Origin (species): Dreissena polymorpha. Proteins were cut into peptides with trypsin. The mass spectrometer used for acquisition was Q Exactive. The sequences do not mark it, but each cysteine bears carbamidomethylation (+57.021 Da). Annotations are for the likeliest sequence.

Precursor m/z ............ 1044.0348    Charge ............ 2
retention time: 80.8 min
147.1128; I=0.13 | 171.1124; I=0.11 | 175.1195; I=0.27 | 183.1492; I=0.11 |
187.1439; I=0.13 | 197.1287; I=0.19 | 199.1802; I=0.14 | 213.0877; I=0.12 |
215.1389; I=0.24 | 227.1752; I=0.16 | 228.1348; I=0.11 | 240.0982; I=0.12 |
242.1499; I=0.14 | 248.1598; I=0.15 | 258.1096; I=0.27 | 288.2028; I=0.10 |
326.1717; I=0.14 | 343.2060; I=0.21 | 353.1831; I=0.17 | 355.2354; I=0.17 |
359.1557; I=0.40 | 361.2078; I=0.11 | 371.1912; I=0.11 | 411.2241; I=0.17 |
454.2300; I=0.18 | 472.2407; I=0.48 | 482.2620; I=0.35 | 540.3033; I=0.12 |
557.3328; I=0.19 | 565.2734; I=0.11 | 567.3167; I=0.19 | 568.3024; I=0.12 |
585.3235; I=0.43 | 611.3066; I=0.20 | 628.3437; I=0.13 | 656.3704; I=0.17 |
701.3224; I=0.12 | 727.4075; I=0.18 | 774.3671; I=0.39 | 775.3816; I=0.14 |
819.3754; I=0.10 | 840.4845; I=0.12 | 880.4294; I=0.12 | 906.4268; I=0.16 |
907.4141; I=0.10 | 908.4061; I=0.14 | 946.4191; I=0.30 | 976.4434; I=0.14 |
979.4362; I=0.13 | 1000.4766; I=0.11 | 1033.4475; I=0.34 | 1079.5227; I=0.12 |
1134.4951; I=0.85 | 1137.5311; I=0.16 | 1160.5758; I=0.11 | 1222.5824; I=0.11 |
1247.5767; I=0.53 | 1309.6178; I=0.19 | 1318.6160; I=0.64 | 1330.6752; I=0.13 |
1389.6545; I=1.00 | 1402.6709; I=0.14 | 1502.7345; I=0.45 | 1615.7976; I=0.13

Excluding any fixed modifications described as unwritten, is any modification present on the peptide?
No.

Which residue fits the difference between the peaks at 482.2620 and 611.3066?
Spacing 129.0446 -> glutamate (E), residue mass 129.0426.

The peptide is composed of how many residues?
Its length is 19 residues.

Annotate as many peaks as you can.
y1 +K	147.1128
y2 +T	248.1598
y3 +Y	411.2241
y4 +A	482.2620
y5 +E	611.3066
y6 +Y	774.3671
y8 +GD	946.4191
y9 +S	1033.4475
y10 +T	1134.4951
y11 +I	1247.5767
y12 +A	1318.6160
y13 +A	1389.6545
y14 +I	1502.7345
b2 +LT	215.1389
b4 +EQ	472.2407
b5 +L	585.3235
b8 +IAA	840.4845
b2-H2O	197.1287
b3-H2O	326.1717
b4-H2O	454.2300
b5-H2O	567.3167
b5-NH3	568.3024
a2	187.1439
a5	557.3328
int(LI-CO)	199.1802
int(LI)	227.1752
int(EQ-H2O)	240.0982
int(QL)	242.1499
int(EQ)	258.1096
int(EQL-H2O)	353.1831
int(QLI)	355.2354
int(TEQ)	359.1557
int(EQL)	371.1912

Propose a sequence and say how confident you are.
LTEQLIAAITSGDYEAYTK
Probability correct: 99%
Alternative assignments: none

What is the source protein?
Calcium/calmodulin-dependent protein kinase II association-domain domain-containing protein (DPMN_037043, A0A9D4MBW7), residues 109 to 127.

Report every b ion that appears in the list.
b2, b4, b5 and b8.

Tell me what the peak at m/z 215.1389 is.
m/z 215.1389 is due to b2, that is, the first 2 residues (LT), charge 1+.